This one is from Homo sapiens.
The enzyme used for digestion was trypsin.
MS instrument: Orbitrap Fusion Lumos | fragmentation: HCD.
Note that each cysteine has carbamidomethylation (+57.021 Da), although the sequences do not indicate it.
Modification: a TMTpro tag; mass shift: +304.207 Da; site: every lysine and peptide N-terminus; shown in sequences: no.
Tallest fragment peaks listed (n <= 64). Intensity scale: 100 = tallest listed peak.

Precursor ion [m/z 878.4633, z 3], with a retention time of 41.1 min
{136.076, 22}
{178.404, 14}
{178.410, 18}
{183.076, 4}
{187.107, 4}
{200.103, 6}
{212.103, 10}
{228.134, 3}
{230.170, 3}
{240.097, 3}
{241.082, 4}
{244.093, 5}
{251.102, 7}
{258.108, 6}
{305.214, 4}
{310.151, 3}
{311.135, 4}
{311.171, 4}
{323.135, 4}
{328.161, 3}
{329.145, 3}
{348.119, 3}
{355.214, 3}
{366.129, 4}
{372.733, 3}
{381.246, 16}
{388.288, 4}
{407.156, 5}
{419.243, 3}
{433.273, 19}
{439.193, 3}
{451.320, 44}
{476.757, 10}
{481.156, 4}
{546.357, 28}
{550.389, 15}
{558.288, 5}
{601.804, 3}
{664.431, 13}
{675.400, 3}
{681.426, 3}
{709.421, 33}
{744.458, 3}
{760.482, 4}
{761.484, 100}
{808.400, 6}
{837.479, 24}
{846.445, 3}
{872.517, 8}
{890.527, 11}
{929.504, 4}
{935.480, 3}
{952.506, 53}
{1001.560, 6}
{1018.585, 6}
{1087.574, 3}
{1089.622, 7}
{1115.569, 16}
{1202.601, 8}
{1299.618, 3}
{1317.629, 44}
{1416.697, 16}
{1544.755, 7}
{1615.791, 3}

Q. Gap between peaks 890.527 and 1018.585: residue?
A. The residue mass of glutamine (Q) is 128.059, which matches the gap of 128.058.

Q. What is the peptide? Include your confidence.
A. QLYQDYSDVQAQEPNVK, probability 99%

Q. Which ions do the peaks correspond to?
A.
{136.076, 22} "Y immonium"
{178.404, 14} "n/a"
{178.410, 18} "n/a"
{183.076, 4} "n/a"
{187.107, 4} "n/a"
{200.103, 6} "internal QA"
{212.103, 10} "internal PN"
{228.134, 3} "internal VQ"
{230.170, 3} "n/a"
{240.097, 3} "internal QE-H2O"
{241.082, 4} "n/a"
{244.093, 5} "internal QD"
{251.102, 7} "internal YS"
{258.108, 6} "internal QE"
{305.214, 4} "intact tag"
{310.151, 3} "n/a"
{311.135, 4} "internal AQE-H2O"
{311.171, 4} "internal PNV"
{323.135, 4} "n/a"
{328.161, 3} "internal QAQ"
{329.145, 3} "internal AQE"
{348.119, 3} "internal DYS-H2O"
{355.214, 3} "n/a"
{366.129, 4} "internal DYS"
{372.733, 3} "y4-NH3++"
{381.246, 16} "y4++"
{388.288, 4} "n/a"
{407.156, 5} "internal YQD"
{419.243, 3} "n/a"
{433.273, 19} "b1"
{439.193, 3} "n/a"
{451.320, 44} "y1"
{476.757, 10} "n/a"
{481.156, 4} "internal DYSD"
{546.357, 28} "b2"
{550.389, 15} "y2"
{558.288, 5} "n/a"
{601.804, 3} "n/a"
{664.431, 13} "y3"
{675.400, 3} "n/a"
{681.426, 3} "a3"
{709.421, 33} "b3"
{744.458, 3} "y4-NH3"
{760.482, 4} "n/a"
{761.484, 100} "y4"
{808.400, 6} "n/a"
{837.479, 24} "b4"
{846.445, 3} "n/a"
{872.517, 8} "y5-H2O"
{890.527, 11} "y5"
{929.504, 4} "n/a"
{935.480, 3} "b5-NH3"
{952.506, 53} "b5"
{1001.560, 6} "y6-NH3"
{1018.585, 6} "y6"
{1087.574, 3} "a6"
{1089.622, 7} "y7"
{1115.569, 16} "b6"
{1202.601, 8} "b7"
{1299.618, 3} "b8-H2O"
{1317.629, 44} "b8"
{1416.697, 16} "b9"
{1544.755, 7} "b10"
{1615.791, 3} "b11"

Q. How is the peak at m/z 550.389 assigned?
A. What appears at m/z 550.389 is y2, namely the last 2 residues (VK), charge 1+.

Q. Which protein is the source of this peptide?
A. Centromere protein U (CENPU, Q71F23), residues 363 to 379.

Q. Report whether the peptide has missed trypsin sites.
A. No site was missed.